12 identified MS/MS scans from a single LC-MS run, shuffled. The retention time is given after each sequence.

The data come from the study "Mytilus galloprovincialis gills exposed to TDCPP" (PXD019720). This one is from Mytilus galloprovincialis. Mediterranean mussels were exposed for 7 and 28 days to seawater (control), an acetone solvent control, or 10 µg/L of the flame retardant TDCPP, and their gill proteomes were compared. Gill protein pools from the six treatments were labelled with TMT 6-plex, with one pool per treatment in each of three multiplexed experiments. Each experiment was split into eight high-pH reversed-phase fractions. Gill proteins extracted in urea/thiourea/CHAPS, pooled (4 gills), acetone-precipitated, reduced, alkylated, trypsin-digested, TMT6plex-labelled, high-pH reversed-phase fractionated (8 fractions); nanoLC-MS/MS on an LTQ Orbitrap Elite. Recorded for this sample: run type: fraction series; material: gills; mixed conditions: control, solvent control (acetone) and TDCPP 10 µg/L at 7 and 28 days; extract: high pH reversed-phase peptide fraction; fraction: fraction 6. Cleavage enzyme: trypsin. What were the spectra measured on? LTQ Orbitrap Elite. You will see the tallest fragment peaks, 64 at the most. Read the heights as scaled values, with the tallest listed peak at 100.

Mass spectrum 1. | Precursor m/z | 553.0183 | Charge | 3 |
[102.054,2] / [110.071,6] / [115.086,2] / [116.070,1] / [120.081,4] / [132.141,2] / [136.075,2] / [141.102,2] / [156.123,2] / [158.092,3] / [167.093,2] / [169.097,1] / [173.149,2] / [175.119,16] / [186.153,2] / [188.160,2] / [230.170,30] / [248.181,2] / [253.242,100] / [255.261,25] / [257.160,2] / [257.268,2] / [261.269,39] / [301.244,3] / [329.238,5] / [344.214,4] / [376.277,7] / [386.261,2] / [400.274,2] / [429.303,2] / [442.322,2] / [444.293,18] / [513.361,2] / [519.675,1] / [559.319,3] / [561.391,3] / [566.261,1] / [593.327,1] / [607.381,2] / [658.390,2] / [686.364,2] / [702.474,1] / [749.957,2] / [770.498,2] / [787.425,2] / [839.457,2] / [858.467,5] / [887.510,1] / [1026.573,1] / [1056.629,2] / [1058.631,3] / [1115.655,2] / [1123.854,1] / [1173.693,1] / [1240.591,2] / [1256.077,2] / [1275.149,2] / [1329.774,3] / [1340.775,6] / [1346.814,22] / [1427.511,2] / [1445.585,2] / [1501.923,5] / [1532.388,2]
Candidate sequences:
  [TMT6plex]-VLK[TMT6plex]AEVDGLVR [99%]
Labelled peaks:
102.054 imm. E
158.092 y1-NH3
175.119 y1
230.170 whole tag
257.160 y2-NH3
301.244 a1
329.238 b1
442.322 b2
444.293 y4
559.319 y5
607.381 b7^2
658.390 y6
787.425 y7
858.467 y8
RT (min): 120.3

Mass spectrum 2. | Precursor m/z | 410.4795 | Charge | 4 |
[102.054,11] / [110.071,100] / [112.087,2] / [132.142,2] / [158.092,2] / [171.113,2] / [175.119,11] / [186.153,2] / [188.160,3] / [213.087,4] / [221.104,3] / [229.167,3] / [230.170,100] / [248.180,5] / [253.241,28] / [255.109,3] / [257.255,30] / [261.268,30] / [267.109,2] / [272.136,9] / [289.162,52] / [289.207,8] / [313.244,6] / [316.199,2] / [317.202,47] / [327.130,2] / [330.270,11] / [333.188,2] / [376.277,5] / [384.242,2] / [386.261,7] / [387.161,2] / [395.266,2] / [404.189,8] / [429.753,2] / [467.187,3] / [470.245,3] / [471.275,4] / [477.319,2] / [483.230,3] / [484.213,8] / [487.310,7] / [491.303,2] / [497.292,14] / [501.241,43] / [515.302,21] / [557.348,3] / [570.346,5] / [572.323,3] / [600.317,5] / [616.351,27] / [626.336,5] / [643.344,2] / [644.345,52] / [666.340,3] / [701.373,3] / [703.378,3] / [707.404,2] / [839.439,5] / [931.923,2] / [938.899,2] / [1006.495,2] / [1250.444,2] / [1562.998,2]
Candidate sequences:
  [TMT6plex]-SPTEHK[TMT6plex]PDNR [99%]
Labelled peaks:
102.054 imm. E
110.071 imm. H
112.087 imm. R-NH3
158.092 y1-NH3
175.119 y1
213.087 int PD
230.170 whole tag
267.109 int EH
272.136 y2-NH3
289.162 y2
289.207 a1
317.202 b1
327.130 int PDN
386.261 a2
387.161 y3-NH3
404.189 y3
429.753 y5^2
483.230 y4-H2O
484.213 y4-NH3
487.310 a3
497.292 b3-H2O
501.241 y4
515.302 b3
570.346 int K[TMT6plex]PD
616.351 a4
626.336 b4-H2O
644.345 b4
707.404 int HK[TMT6plex]PD
RT (min): 24.4

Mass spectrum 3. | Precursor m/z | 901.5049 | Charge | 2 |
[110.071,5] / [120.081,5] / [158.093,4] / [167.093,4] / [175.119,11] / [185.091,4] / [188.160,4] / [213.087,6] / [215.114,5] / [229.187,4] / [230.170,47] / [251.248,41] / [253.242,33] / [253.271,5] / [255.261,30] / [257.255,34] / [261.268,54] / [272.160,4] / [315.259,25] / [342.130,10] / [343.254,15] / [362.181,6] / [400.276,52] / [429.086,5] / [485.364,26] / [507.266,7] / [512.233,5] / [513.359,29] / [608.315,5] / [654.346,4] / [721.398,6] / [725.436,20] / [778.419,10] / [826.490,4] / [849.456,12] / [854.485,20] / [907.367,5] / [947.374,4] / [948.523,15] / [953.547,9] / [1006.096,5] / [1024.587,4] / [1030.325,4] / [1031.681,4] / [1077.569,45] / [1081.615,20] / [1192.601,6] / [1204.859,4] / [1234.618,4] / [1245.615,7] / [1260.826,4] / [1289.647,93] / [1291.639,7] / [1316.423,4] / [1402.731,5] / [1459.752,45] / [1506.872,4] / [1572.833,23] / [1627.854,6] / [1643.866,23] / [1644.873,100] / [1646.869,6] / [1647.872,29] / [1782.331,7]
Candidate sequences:
  [TMT6plex]-LGLPDEVAGITAGFGR [99%]
Labelled peaks:
120.081 imm. F
158.093 y1-NH3
175.119 y1
185.091 int PD-CO
213.087 int PD
215.114 y2-NH3
230.170 whole tag
272.160 int GIT
315.259 a1
342.130 int PDE
343.254 b1
362.181 y3-NH3
400.276 b2
485.364 a3
507.266 y5
512.233 int PDEVA
513.359 b3
608.315 y6
721.398 y7
725.436 b5
778.419 y8
826.490 a6
849.456 y9
854.485 b6
948.523 y10
953.547 b7
1024.587 b8
1077.569 y11
1081.615 b9
1192.601 y12
1289.647 y13
1402.731 y14
1459.752 y15
RT (min): 186.0

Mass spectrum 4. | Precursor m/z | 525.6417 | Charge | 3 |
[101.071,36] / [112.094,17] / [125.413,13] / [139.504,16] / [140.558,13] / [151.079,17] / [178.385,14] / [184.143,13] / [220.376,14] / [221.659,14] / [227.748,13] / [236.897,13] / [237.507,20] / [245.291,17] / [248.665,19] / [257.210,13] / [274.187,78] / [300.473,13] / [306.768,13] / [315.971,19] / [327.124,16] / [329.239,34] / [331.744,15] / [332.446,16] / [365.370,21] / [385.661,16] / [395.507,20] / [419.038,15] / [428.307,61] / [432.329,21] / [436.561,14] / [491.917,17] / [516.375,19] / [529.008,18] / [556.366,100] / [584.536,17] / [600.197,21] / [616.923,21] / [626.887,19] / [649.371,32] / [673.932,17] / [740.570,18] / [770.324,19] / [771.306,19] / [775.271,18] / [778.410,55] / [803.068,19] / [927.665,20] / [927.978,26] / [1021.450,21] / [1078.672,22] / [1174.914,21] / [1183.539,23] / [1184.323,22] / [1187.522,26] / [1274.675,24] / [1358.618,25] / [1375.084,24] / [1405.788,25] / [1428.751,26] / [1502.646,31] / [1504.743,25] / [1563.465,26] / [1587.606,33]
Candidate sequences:
  [TMT6plex]-VVQLQELFDVR [99%]
Labelled peaks:
101.071 imm. Q
274.187 y2
329.239 b1
428.307 b2
556.366 b3
649.371 y5
778.410 y6
RT (min): 188.8

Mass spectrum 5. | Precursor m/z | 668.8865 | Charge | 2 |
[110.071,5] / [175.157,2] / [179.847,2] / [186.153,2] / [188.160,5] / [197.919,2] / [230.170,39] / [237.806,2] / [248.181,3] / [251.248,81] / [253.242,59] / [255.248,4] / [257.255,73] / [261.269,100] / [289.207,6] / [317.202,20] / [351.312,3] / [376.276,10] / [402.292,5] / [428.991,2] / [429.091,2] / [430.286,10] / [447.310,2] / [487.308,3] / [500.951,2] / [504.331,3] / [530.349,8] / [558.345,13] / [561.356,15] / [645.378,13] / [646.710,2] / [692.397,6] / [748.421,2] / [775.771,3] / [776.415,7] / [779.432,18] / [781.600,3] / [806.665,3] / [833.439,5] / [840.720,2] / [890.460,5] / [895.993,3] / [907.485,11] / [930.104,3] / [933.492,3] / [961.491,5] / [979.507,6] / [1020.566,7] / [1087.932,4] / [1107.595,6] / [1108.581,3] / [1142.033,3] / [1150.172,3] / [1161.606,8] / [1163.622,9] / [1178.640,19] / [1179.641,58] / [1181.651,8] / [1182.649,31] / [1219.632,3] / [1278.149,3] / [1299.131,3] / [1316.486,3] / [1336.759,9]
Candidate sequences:
  [TMT6plex]-SLQSMGQK[TMT6plex] [99%]
Labelled peaks:
230.170 whole tag
289.207 a1
317.202 b1
376.276 y1
402.292 a2
430.286 b2
487.308 y2-NH3
504.331 y2
530.349 a3
558.345 b3
561.356 y3
645.378 b4
692.397 y4
748.421 a5
776.415 b5
779.432 y5
833.439 b6
890.460 y6-NH3
907.485 y6
961.491 b7
1020.566 y7
1336.759 p
RT (min): 78.6

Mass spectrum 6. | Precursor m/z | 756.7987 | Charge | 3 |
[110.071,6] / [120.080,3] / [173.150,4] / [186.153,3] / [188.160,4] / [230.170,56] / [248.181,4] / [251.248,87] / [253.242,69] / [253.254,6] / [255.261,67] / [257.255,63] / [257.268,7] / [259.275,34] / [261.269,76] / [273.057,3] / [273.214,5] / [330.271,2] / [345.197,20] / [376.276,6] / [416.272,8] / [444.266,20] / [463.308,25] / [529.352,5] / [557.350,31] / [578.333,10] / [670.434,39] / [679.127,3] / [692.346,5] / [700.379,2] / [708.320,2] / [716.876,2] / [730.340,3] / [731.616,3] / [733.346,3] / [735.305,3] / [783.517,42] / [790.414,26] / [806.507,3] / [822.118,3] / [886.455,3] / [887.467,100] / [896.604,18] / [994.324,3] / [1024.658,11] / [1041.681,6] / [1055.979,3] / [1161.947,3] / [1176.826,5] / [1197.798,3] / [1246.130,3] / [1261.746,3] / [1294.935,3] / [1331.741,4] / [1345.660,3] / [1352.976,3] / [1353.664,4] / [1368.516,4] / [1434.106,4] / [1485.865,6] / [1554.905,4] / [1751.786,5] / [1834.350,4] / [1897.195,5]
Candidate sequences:
  [TMT6plex]-DVILLLQK[TMT6plex]PPDDSK[TMT6plex] [99%]
Labelled peaks:
230.170 whole tag
345.197 b1
376.276 y1
416.272 a2
444.266 b2
463.308 y2
529.352 a3
557.350 b3
578.333 y3
670.434 b4
783.517 b5
790.414 y5
887.467 y6
896.604 b6
1024.658 b7
1485.865 y9
RT (min): 153.4

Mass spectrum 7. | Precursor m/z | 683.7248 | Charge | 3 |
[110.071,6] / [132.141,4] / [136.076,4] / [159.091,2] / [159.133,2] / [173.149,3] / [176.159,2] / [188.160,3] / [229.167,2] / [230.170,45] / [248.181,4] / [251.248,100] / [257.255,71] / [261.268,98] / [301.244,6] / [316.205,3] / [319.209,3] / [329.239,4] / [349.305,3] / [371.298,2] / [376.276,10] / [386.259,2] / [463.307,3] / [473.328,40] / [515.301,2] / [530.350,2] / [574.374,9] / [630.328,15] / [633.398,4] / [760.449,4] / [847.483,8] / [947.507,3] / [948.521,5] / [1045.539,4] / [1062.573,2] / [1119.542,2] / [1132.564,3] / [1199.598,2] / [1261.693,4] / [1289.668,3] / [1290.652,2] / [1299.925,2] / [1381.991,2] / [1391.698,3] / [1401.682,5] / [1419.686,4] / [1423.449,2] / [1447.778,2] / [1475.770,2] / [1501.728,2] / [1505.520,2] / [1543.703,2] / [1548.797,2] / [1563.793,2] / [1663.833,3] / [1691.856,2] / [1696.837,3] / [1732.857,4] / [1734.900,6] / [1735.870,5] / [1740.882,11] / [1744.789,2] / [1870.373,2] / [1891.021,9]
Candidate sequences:
  [TMT6plex]-VGEDK[TMT6plex]NTSWTPK[TMT6plex] [99%]
Labelled peaks:
159.091 imm. W
230.170 whole tag
301.244 a1
329.239 b1
376.276 y1
386.259 b2
473.328 y2
515.301 b3
574.374 y3
630.328 b4
760.449 y4
847.483 y5
948.521 y6
1045.539 y7-NH3
1062.573 y7
1475.770 b9
RT (min): 92.3

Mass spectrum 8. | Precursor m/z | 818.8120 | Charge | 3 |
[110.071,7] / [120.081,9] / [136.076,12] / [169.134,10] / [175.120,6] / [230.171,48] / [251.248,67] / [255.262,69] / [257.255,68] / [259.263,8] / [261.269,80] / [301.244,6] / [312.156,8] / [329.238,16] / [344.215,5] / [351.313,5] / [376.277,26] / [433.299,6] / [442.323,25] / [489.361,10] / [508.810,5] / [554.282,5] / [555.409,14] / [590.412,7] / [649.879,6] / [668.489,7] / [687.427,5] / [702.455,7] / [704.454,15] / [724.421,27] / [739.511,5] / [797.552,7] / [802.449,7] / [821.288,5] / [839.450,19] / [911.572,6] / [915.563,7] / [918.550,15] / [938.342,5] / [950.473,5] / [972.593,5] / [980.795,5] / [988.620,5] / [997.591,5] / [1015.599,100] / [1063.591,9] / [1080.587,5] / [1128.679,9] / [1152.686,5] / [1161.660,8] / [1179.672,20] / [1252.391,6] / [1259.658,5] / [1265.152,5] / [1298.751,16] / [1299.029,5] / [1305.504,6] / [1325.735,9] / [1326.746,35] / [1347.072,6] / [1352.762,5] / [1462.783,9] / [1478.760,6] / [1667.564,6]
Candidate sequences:
  [TMT6plex]-K[TMT6plex]DVNTYFIPVDNTLK[TMT6plex] [99%]
Labelled peaks:
120.081 imm. F
136.076 imm. Y
230.171 whole tag
312.156 int PVD
344.215 y4-NH3^2
376.277 y1
489.361 y2
508.810 b5^2
590.412 y3
687.427 y4-NH3
702.455 b2
704.454 y4
802.449 y5-NH3
915.563 b4
918.550 y6
997.591 y7-H2O
1015.599 y7
1128.679 y8
1161.660 b6-H2O
1179.672 b6
1298.751 a7
1326.746 b7
RT (min): 145.9

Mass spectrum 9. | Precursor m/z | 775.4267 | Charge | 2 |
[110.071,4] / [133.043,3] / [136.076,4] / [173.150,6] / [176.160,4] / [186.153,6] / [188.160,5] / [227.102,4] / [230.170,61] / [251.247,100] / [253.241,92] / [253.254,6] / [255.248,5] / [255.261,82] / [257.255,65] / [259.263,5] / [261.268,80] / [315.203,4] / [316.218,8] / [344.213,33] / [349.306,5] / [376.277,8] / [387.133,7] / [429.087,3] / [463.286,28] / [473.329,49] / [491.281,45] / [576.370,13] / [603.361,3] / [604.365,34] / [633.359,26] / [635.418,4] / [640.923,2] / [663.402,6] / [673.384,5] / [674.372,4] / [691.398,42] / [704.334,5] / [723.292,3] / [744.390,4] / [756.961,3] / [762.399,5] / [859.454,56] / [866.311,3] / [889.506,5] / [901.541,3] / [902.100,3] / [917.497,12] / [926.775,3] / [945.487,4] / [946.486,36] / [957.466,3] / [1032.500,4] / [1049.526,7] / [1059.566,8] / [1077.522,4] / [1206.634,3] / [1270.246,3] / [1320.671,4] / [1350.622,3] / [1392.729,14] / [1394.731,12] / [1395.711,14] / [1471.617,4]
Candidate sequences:
  [TMT6plex]-NFLSPEC[Carbamidomethyl]PK[TMT6plex] [99%]
Labelled peaks:
133.043 imm. C(cam)
230.170 whole tag
316.218 a1
344.213 b1
376.277 y1
387.133 int PEC[Carbamidomethyl]
463.286 a2
473.329 y2
491.281 b2
576.370 a3
604.365 b3
633.359 y3
663.402 a4
673.384 b4-H2O
674.372 b4-NH3
691.398 b4
744.390 y4-H2O
762.399 y4
859.454 y5
917.497 b6
946.486 y6
1049.526 a7
1059.566 y7
1077.522 b7
1206.634 y8
RT (min): 111.0

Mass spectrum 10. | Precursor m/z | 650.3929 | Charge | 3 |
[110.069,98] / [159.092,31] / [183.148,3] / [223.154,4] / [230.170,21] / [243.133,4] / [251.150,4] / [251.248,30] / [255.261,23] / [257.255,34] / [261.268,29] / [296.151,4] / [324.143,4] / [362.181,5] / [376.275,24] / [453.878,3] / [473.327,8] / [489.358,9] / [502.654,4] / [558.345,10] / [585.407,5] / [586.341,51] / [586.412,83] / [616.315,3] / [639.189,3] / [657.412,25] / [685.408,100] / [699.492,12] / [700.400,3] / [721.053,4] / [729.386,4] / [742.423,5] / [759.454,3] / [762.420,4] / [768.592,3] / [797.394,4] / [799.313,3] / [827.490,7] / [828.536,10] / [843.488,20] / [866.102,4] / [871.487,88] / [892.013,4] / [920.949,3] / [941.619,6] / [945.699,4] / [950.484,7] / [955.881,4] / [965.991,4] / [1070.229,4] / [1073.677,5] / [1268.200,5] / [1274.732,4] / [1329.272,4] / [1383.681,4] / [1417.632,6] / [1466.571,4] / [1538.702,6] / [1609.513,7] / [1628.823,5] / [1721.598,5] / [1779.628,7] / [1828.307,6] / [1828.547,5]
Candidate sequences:
  [TMT6plex]-LGGEVWHLEIPLK[TMT6plex] [99%]
Labelled peaks:
110.069 imm. H
159.092 imm. W
223.154 int HL-CO
230.170 whole tag
243.133 int LE
251.150 int HL
296.151 int WH-CO
324.143 int WH
376.275 y1
489.358 y2
558.345 a4
586.341 b4
586.412 y3
657.412 a5
685.408 b5
699.492 y4
828.536 y5
843.488 a6
871.487 b6
941.619 y6
RT (min): 173.0

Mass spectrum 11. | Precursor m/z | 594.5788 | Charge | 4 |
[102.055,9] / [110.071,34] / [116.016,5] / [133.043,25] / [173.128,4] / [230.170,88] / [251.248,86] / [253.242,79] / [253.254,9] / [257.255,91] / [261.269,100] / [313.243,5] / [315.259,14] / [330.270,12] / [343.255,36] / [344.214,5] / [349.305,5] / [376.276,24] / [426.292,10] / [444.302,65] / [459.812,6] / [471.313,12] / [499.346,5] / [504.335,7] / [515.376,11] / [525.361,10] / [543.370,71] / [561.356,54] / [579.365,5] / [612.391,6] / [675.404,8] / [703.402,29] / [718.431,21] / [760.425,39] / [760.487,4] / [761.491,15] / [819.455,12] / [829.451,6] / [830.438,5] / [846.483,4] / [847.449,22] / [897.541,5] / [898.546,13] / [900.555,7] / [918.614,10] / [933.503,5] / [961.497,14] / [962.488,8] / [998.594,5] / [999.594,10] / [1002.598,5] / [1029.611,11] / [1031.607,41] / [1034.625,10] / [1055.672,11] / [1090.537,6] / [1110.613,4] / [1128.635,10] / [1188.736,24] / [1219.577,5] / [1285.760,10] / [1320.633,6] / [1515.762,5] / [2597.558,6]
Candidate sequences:
  [TMT6plex]-ITVC[Carbamidomethyl]GSNEETHK[TMT6plex]GQK[TMT6plex] [99%]
Labelled peaks:
102.055 imm. E
110.071 imm. H
133.043 imm. C(cam)
230.170 whole tag
315.259 a1
343.255 b1
376.276 y1
426.292 b2-H2O
444.302 b2
459.812 y4^2
504.335 y2
515.376 a3
525.361 b3-H2O
543.370 b3
561.356 y3
675.404 a4
703.402 b4
760.425 b5
819.455 a6
829.451 b6-H2O
847.449 b6
918.614 y4
933.503 a7
961.497 b7
1055.672 y5
1090.537 b8
1219.577 b9
1285.760 y7
1320.633 b10
RT (min): 60.9

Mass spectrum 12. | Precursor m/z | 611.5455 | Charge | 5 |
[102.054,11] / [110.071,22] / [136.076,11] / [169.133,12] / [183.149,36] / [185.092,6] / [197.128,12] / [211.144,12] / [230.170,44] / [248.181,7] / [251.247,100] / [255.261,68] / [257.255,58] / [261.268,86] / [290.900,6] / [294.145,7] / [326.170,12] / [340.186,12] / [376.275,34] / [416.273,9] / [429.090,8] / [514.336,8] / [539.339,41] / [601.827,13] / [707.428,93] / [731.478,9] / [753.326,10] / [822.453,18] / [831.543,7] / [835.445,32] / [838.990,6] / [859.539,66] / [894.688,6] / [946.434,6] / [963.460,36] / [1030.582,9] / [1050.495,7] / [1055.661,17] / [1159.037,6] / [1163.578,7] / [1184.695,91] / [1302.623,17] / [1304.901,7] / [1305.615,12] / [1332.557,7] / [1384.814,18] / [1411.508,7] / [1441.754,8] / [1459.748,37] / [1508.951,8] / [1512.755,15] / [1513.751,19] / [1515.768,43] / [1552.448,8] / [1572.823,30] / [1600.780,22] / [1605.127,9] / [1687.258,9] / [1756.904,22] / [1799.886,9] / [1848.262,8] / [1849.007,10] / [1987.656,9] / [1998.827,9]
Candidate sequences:
  [TMT6plex]-K[TMT6plex]GSQPVEISPIEQSHRDPAYK[TMT6plex] [99%]
Labelled peaks:
102.054 imm. E
110.071 imm. H
136.076 imm. Y
230.170 whole tag
326.170 int PVE
340.186 int PIE
376.275 y1
539.339 y2
601.827 y8^2
707.428 y4
731.478 b3
822.453 y5
831.543 a4
835.445 y12^2
859.539 b4
1055.661 b6
1184.695 b7
1384.814 b9
1459.748 y10
1572.823 y11
1756.904 y13
RT (min): 82.0